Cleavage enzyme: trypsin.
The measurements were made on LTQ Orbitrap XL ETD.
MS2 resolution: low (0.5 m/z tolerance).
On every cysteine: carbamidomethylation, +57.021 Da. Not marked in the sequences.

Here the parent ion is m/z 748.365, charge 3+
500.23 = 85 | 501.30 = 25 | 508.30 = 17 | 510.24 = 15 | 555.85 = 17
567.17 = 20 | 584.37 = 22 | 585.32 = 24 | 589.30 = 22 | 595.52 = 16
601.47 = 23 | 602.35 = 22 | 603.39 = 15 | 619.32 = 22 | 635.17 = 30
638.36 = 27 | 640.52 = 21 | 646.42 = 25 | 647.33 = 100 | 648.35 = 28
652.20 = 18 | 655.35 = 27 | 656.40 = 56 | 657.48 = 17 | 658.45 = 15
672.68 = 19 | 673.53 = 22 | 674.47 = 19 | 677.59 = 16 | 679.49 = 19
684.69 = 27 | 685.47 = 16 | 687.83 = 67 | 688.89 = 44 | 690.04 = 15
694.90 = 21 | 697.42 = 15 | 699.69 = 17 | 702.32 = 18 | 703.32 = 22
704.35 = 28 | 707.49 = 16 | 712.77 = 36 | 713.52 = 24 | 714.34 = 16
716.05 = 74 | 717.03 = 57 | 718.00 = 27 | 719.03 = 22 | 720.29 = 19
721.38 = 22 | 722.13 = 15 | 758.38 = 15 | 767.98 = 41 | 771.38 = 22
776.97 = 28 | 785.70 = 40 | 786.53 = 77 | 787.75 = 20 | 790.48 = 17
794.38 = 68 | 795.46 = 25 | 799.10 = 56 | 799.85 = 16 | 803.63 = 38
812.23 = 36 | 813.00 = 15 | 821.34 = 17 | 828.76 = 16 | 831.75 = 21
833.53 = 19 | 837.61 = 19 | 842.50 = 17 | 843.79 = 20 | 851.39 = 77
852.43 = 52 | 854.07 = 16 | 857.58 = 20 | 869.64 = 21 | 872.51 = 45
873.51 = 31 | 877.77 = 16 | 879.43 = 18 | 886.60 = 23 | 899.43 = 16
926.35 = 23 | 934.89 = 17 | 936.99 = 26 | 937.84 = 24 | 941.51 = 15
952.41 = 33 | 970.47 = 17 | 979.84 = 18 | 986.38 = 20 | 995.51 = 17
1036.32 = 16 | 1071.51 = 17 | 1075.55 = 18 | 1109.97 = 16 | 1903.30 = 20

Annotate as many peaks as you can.
500.23 y_4
647.33 y_5
794.38 y_6
851.39 y_7
952.41 y_8
785.70 y_14²⁺
821.34 y_15²⁺
899.43 b_9
646.42 b_13²⁺
799.10 b_16²⁺
872.51 b_17²⁺
687.83 b_14-H2O²⁺
501.30 y_4 M+1
648.35 y_5 M+1
795.46 y_6 M+1
852.43 y_7 M+1

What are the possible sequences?
ATLANMAPEYGATTGFFPIDR (0.99)

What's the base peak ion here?
It is y_5 at m/z 647.33: the last 5 residues (FPIDR), charge 1+.